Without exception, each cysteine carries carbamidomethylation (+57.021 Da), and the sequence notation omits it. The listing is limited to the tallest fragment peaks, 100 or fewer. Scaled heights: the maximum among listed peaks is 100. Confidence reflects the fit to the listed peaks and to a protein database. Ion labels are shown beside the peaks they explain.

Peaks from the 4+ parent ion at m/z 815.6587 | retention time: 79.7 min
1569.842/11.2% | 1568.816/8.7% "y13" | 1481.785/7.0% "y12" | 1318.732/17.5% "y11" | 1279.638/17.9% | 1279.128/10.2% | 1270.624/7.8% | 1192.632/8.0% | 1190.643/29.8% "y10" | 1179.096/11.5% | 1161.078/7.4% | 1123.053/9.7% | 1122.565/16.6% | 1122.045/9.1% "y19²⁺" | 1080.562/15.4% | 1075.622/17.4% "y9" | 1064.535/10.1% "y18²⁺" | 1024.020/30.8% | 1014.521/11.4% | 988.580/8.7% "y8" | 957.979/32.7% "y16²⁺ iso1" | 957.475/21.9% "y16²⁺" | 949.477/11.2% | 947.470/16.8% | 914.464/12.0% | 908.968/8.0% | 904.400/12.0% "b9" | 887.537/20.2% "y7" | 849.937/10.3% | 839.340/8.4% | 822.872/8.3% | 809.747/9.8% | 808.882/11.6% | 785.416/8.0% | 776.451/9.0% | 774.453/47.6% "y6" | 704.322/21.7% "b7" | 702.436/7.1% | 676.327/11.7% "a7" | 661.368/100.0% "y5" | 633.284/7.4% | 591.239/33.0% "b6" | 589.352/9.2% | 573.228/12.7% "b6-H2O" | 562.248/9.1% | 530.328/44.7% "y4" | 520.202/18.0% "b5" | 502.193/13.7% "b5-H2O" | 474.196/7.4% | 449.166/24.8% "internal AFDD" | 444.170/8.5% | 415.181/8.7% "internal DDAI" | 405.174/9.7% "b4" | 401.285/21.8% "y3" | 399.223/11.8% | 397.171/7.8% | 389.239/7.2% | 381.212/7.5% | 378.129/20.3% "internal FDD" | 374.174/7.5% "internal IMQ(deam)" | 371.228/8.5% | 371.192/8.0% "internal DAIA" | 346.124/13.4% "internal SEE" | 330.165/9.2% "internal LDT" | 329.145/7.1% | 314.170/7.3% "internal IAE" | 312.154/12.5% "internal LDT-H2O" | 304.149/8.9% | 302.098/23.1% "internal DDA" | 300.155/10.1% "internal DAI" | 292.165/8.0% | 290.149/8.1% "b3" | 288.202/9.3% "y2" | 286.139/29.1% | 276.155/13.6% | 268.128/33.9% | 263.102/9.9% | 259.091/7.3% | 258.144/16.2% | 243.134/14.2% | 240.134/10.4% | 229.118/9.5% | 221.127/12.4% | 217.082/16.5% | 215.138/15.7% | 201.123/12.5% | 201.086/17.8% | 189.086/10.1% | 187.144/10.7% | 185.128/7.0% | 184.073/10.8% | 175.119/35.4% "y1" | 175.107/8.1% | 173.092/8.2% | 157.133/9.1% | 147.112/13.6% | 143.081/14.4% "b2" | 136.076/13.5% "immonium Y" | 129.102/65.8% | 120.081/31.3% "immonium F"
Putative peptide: AAFDDAIAELDTLSEESYKDSTLIMQ(deam)LLR
Reliability: confident
Mass error: +6.2 ppm
Explained intensity: 51%
Cleavages seen: 23 of 28
Protein: 14-3-3 protein epsilon (YWHAE, P62258)
Organism: Homo sapiens
Observed mass: 3258.606 Da
Residues whose order the peaks leave open: A8-E9, T12-L13, S14-E16

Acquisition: Source species: Homo sapiens. Conditions of this sample: clinical group: histologically normal; time: fetal; material: testis; extract: basic reversed-phase peptide fractionation; method: basic reversed-phase fractionation, LTQ Orbitrap Elite; fraction: 29. Cleavage enzyme: trypsin. The method of fragmentation was HCD.